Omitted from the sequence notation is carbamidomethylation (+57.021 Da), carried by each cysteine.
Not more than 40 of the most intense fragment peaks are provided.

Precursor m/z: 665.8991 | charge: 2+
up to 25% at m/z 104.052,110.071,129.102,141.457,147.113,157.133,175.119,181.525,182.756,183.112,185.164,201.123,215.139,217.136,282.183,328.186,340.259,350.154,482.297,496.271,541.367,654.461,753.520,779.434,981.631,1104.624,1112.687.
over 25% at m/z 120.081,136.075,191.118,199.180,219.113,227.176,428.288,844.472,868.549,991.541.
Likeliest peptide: FAMLDVLLPALK (confidence 90%)
Mods: none; Mass error: +8.0 ppm; Explained intensity: 58%; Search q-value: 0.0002; Species: Toxoplasma gondii; Precursor neutral mass: 1329.784 Da; Order not fixed by the main ion series: F1-A2, P9-L11
What each peak is:
m/z 147.11: y1
m/z 428.29: y4
m/z 541.37: y5
m/z 654.46: y6
m/z 753.52: y7
m/z 868.55: y8
m/z 981.63: y9
m/z 1112.69: y10
m/z 219.11: b2
m/z 350.15: b3
m/z 129.10: y1-H2O
m/z 191.12: a2
m/z 199.18: internal LL-CO
m/z 227.18: internal LL
m/z 282.18: internal LPA
m/z 328.19: internal LDV
m/z 104.05: M immonium
m/z 120.08: F immonium

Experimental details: This one is from Toxoplasma gondii ME49. Experimental condition: strain: ME49; extract: in-gel tryptic digest. Digestion protease: trypsin. The instrument used was Orbitrap Eclipse.